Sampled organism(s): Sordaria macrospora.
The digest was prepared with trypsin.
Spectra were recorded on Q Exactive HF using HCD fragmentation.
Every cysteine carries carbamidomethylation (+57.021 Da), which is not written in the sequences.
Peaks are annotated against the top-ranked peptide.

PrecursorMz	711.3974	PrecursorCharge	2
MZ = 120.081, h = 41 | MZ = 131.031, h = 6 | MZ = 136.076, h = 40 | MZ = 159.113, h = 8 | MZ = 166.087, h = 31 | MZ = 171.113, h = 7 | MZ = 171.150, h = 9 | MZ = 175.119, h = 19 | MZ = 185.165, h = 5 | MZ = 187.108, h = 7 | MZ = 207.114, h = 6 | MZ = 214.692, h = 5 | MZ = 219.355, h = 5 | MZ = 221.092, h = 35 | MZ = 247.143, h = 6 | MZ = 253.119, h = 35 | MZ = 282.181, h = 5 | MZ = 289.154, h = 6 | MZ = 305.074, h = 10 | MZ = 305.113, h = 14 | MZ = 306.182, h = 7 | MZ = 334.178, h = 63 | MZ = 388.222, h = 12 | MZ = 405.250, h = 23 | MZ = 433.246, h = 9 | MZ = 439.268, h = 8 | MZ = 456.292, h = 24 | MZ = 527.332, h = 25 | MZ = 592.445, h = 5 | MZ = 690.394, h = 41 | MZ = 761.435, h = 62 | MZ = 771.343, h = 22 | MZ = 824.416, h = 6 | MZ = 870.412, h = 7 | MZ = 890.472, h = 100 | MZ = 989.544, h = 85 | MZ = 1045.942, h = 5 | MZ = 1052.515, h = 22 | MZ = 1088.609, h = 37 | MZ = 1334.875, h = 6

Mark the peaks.
175.119 y1 | 456.292 y4 | 527.332 y5 | 690.394 y6 | 761.435 y7 | 890.472 y8 | 989.544 y9 | 1088.609 y10 | 221.092 b2 | 334.178 b3 | 433.246 b4 | 439.268 y4-17 | 306.182 a3 | 405.250 a4 | 171.113 int(GI) | 282.181 int(APL) | 136.076 Imm-Y

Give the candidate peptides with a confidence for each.
YGIVVEAYAPLAR 99%